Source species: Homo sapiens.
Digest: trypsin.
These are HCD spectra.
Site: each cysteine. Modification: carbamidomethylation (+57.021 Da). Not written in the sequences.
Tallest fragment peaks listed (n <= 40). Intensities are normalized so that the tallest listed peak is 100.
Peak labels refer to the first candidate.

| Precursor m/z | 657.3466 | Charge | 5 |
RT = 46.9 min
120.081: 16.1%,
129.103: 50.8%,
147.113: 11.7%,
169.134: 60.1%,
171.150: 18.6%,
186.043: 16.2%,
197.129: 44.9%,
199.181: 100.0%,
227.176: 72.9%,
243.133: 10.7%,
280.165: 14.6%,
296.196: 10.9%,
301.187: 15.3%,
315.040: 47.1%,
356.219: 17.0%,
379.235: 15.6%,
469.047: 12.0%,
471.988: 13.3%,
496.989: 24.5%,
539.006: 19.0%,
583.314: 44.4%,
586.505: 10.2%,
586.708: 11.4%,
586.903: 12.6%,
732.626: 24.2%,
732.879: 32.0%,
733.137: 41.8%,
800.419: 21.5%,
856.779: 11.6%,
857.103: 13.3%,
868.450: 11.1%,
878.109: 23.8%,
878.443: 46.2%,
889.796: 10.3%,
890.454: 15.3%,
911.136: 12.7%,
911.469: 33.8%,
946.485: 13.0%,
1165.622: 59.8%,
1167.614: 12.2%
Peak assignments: [(147.113, "y1"), (868.450, "y7"), (1165.622, "y10"), (583.314, "y10^2"), (878.109, "y23^3"), (911.136, "y24^3"), (227.176, "b2"), (356.219, "b3"), (129.103, "y1-H2O"), (199.181, "a2"), (296.196, "internal-PVV"), (878.443, "y23^3+i"), (911.469, "y24^3+i")]
Candidate: LLEPVVSM[+15.9949]SDMLRSLSNTKPTVNEHDLLK - 45%; LLEPVVSMSDM[+15.9949]LRSLSNTKPTVNEHDLLK - 45%
Taxon: Homo sapiens